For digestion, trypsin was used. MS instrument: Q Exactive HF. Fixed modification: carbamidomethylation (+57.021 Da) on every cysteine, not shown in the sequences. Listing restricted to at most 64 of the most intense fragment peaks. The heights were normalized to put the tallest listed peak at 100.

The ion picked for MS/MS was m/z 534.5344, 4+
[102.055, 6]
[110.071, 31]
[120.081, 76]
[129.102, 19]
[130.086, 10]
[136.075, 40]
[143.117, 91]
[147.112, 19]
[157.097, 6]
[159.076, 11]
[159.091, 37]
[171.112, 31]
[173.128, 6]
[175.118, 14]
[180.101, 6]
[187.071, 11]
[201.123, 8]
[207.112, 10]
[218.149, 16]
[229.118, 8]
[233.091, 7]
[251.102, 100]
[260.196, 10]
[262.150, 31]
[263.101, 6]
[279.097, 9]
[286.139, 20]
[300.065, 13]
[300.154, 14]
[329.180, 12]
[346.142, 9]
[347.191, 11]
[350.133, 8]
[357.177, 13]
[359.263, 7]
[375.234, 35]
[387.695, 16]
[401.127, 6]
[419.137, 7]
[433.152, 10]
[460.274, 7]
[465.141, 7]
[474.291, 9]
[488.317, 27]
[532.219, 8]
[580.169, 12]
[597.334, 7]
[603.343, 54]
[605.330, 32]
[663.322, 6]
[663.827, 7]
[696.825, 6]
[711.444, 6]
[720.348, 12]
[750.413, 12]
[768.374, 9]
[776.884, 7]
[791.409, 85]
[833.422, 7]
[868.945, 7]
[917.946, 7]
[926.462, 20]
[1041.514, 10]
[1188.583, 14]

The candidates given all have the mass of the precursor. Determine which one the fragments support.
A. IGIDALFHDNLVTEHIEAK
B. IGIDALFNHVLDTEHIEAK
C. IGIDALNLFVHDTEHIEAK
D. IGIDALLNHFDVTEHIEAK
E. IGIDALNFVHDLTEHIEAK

Candidate D.

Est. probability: 99%
Identified fragments:
mz,ion
147.112,y1
218.149,y2
347.191,y3
460.274,y4
597.334,y5
1041.514,y9
1188.583,y10
663.322,y11^2+
720.348,y12^2+
776.884,y13^2+
833.422,y14^2+
868.945,y15^2+
926.462,y16^2+
171.112,b2
129.102,y1-H2O
130.086,y1-NH3
201.123,y2-NH3
329.180,y3-H2O
768.374,y13-NH3^2+
917.946,y16-NH3^2+
143.117,a2
286.139,int. GID
300.154,int. IDA
357.177,int. GIDA
102.055,imm E
110.071,imm H
120.081,imm F
663.827,y11^2+ 13C
Looks chimeric with: DYWMDVLK (2+), giving y2 260.196, b2 279.097, y3 359.263, y4 474.291, y5 605.330, y6 791.409